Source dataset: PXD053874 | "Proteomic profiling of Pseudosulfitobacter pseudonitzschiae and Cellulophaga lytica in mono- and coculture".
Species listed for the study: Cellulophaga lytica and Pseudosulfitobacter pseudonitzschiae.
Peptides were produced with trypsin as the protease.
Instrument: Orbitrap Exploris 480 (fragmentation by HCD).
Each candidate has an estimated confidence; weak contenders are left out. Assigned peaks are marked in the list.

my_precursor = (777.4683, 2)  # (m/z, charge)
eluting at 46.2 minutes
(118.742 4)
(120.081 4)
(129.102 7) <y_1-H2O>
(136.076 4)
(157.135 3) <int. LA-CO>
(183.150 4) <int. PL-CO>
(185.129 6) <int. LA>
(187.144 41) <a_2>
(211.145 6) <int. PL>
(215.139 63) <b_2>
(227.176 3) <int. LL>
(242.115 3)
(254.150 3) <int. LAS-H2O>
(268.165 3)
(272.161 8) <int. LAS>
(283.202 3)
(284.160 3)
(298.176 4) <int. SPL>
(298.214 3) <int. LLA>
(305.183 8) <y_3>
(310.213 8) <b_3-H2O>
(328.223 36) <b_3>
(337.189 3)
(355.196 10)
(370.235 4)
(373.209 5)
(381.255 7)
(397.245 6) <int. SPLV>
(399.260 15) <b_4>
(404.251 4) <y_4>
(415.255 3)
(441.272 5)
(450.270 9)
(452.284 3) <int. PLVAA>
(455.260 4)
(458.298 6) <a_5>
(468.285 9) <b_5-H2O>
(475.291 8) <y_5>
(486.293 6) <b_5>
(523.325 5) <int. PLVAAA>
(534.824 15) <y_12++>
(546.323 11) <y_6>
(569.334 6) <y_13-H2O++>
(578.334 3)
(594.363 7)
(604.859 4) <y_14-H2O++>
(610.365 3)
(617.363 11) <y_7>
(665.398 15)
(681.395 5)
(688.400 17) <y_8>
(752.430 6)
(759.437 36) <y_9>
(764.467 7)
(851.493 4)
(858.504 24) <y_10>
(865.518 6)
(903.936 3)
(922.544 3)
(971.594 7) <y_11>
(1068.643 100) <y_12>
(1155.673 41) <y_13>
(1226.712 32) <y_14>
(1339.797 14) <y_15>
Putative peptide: TLLASPLVAAAAAVTGK
Confidence: 99%
Modifications: none; Bond coverage: 13 of 16; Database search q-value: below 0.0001; Protein: 3-isopropylmalate dehydratase (Celly_2759, F0RAZ9); Location: 439-455; Neutral mass: 1552.922 Da